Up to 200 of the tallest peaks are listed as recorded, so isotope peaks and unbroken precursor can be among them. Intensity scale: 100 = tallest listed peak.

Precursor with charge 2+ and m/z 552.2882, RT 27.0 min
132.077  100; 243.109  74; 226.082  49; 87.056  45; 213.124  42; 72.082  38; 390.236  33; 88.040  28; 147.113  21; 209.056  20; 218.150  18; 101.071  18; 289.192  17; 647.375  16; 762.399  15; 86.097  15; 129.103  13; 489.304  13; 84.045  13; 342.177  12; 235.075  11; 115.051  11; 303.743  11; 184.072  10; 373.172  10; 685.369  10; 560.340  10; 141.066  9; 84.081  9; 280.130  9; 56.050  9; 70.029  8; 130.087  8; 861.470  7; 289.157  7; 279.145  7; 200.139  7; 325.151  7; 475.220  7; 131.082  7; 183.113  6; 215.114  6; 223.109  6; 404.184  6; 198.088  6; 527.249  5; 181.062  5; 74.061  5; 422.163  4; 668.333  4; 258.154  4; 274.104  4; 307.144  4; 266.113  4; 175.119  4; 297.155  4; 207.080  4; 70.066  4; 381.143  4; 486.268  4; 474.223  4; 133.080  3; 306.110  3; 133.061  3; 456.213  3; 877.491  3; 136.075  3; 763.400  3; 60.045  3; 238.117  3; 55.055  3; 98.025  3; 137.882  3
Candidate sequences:
  NQVDSAVTAAK (99%)
Mods: none
Error: -0.0 ppm
Intensity explained: 56%
Backbone bonds with an ion: 9 of 10
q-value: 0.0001
Order taken from the database: N1-Q2
Marked peaks: b2 (243.109), b2-17 (226.082), a1 (87.056), imm V (72.082), y4 (390.236), imm D (88.040), y1 (147.113), y2 (218.150), imm Q (101.071), y3 (289.192), y7 (647.375), y8 (762.399), y1-18 (129.103), y5 (489.304), imm Q-17 (84.045), b3 (342.177), internal VDSA (373.172), y6 (560.340), imm K-17 (84.081), y1-17 (130.087), y9 (861.470), y2-18 (200.139), b3-17 (325.151), a2 (215.114), imm T (74.061), internal DSA (274.104), y10-18^2+ (486.268), y8 isotope (763.400), imm S (60.045)

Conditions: The origin of the sample is Fructobacillus tropaeoli. The sample: strain: CRL 2034; material: cell-free extract; medium: MRSf; time: 24 h growth; extract: size-exclusion chromatography selenium peak fraction, trypsin digest. Digestion: trypsin. The measurements used Q Exactive HF as the mass spectrometer and HCD for fragmentation.